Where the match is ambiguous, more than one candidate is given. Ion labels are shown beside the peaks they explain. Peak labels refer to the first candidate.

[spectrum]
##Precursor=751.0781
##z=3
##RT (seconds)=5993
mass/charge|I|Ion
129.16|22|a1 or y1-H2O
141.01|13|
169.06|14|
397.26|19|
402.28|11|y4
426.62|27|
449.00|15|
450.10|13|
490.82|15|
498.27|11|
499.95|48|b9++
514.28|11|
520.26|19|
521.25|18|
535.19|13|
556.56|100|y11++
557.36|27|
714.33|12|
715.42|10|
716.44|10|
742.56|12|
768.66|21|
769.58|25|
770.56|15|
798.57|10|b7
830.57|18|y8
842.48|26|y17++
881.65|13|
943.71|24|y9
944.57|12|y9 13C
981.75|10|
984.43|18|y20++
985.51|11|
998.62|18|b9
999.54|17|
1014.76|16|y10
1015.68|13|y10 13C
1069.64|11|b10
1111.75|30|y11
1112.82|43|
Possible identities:
1. [+43.0058]-LKPEGETAEAAPALDTLVAALK | 0.70

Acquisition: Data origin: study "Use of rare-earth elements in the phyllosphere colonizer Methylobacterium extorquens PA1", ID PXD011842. The sample is from Methylorubrum extorquens PA1. Protease: trypsin. Recorded with HCD fragmentation (instrument: Orbitrap Fusion). Expect fragment mass errors of up to 0.5 m/z.